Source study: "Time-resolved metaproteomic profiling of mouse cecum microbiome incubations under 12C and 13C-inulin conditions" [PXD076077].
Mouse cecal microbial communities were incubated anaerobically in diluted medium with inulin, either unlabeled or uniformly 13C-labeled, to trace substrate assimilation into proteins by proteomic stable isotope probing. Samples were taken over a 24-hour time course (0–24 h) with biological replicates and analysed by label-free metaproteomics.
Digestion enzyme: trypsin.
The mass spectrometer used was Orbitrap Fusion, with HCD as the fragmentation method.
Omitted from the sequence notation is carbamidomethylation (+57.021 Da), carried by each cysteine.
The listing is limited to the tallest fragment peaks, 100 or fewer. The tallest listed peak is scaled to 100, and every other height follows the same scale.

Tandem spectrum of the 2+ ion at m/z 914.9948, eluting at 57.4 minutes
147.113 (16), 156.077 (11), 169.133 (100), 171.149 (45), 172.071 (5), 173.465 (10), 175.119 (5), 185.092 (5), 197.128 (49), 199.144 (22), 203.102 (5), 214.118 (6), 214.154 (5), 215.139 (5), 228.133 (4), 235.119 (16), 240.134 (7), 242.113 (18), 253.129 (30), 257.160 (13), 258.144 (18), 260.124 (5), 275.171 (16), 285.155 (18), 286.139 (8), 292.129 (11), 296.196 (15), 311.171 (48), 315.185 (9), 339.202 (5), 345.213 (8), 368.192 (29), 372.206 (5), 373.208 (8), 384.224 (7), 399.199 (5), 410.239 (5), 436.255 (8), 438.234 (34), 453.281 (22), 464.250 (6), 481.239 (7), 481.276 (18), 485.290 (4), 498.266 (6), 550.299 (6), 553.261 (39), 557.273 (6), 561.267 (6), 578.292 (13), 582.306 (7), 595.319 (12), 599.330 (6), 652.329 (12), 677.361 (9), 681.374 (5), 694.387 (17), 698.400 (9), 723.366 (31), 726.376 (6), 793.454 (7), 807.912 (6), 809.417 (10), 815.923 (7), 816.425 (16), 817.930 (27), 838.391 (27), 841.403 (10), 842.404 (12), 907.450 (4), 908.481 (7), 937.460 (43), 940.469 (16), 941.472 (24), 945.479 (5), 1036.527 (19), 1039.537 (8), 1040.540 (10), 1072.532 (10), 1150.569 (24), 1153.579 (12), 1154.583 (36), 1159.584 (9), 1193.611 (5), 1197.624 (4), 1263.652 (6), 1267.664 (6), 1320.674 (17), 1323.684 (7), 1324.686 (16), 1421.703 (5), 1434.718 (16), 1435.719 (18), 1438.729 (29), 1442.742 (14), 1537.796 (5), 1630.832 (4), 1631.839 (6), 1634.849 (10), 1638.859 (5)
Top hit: VVPVNGLNVVDAVDYQK
Match confidence: 0.99
PTMs: none
Theoretical neutral mass: 1827.9731 Da
Precursor mass error: +1.1 ppm
Share of listed intensity explained: 43%
Cleavages seen: 15 of 16
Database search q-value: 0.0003
Fragment assignments: 311.171 (int. PVN); 171.149 (a2); 937.460 (y8); 553.261 (y4); 438.234 (y3); 723.366 (y6); 368.192 (int. PVNG); 838.391 (y7); 1150.569 (y10); 199.144 (b2); 1036.527 (y9); 258.144 (y2-NH3); 481.276 (int. PVNGL); 285.155 (int. NGL); 1435.719 (y13 iso1); 1320.674 (y12); 275.171 (y2); 1434.718 (y13); 147.113 (y1); 296.196 (b3); 257.160 (y2-H2O); 652.329 (y5); 595.319 (int. PVNGLN); 286.139 (int. VDA); 384.224 (int. VNGL); 793.454 (b8); 815.923 (y15^2); 1631.839 (y15 iso1); 1263.652 (y11); 1537.796 (b15-NH3); 399.199 (int. NGLN); 410.239 (int. VPVN); 1630.832 (y15)